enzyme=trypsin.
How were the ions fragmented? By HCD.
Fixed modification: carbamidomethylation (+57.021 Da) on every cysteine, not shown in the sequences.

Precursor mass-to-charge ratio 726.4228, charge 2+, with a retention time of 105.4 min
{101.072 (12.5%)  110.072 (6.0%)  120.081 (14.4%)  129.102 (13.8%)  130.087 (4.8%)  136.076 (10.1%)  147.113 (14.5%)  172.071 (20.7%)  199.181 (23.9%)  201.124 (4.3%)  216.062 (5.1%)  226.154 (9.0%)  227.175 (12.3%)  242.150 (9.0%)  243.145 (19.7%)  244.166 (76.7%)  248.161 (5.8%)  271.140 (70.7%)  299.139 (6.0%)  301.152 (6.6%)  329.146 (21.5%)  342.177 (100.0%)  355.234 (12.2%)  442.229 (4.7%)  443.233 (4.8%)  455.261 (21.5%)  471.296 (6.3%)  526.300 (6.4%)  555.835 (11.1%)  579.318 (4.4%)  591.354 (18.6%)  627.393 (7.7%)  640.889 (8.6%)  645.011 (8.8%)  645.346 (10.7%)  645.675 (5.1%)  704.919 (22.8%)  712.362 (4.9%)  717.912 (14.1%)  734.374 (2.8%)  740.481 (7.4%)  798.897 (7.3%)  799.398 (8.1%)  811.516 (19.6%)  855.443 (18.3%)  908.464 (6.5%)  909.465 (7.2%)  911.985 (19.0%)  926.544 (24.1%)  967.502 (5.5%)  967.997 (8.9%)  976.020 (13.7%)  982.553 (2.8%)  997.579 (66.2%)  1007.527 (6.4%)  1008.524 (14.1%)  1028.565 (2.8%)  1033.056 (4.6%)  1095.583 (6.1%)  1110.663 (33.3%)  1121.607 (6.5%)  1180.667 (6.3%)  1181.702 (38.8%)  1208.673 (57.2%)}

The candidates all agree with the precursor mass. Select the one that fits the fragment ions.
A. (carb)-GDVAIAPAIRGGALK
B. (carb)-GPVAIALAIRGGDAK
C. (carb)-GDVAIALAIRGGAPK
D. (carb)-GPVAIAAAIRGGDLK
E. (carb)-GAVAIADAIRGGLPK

E, sequence (carb)-GAVAIADAIRGGLPK.

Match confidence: 0.99
Explained peaks: y1-H2O at 129.102, y1-NH3 at 130.087, y1 at 147.113, b2 at 172.071, y2-H2O at 226.154, int AVA at 242.150, a3 at 243.145, y2 at 244.166, b3 at 271.140, b4 at 342.177, int AVAI at 355.234, b5 at 455.261, y5 at 471.296, b6 at 526.300, y11 2+ at 555.835, y12 2+ at 591.354, y6 at 627.393, y13 2+ at 640.889, b8 at 712.362, parent-NH3 2+ at 717.912, y7 at 740.481, y8 at 811.516, y9 at 926.544, y10 at 997.579, b12 at 1095.583, y11 at 1110.663, y12 at 1181.702, b13 at 1208.673